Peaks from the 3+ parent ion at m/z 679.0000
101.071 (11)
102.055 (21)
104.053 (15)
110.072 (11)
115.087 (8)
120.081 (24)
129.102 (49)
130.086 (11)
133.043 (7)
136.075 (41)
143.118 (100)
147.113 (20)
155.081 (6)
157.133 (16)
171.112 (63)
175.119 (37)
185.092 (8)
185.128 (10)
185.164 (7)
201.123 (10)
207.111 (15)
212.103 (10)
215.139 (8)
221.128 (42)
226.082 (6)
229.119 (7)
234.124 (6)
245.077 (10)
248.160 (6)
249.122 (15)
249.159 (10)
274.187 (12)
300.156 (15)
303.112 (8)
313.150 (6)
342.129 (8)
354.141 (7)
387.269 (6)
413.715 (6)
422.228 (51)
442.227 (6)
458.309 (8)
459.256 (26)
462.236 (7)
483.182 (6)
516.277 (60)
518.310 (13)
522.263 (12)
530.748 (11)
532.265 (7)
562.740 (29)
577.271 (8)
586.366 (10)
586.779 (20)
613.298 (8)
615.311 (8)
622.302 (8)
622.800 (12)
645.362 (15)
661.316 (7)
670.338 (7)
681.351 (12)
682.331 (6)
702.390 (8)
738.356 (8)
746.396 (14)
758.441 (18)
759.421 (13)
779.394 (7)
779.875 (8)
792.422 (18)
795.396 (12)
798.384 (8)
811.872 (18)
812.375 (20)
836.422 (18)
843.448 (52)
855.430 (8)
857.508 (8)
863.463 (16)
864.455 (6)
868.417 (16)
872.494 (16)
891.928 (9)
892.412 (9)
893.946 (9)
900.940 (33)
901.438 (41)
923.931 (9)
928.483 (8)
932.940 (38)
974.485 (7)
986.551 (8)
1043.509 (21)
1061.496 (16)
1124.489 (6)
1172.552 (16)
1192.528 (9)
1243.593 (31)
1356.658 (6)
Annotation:
175.119 → y1
274.187 → y2
387.269 → y3
458.309 → y4
586.366 → y5
746.396 → y6
843.448 → y7
422.228 → y7^2+
974.485 → y8
738.356 → y12^2+
811.872 → y13^2+
868.417 → y14^2+
932.940 → y15^2+
171.112 → b2
300.156 → b3
1061.496 → b9
1192.528 → b10
413.715 → y7-17^2+
779.875 → y13-64^2+
836.422 → y14-64^2+
900.940 → y15-64^2+
923.931 → y15-18^2+
143.118 → a2
101.071 → imm. Q
102.055 → imm. E
104.053 → imm. M
133.043 → imm. C(cam)
812.375 → y13^2+ isotope
901.438 → y15-64^2+ isotope
Putative peptide: AVELM[Oxidation]DRTEMPC[Carbamidomethyl]QALVR
Confidence: 99%
Alternatives: none found
Formula: C83H143N25O28S3 | Calculated mass: 2033.9697 Da | Precursor mass error: +4.2 ppm | Intensity explained: 42% | Bonds covered: 12 of 16 | Taxon: Homo sapiens | Measured neutral mass: 2033.978 Da | Residues whose order the peaks leave open: A1-V2, D6-E9

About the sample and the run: The sample was obtained from Homo sapiens. Sample conditions: strain: primary erythroid progenitor (CFU-E) cells; material: whole cell lysate; clinical group: healthy donor; treatment: unstimulated, growth factor deprived; method: label-free LC-MS/MS, Q Exactive. Protein digestion was performed with trypsin. Fragmentation | HCD.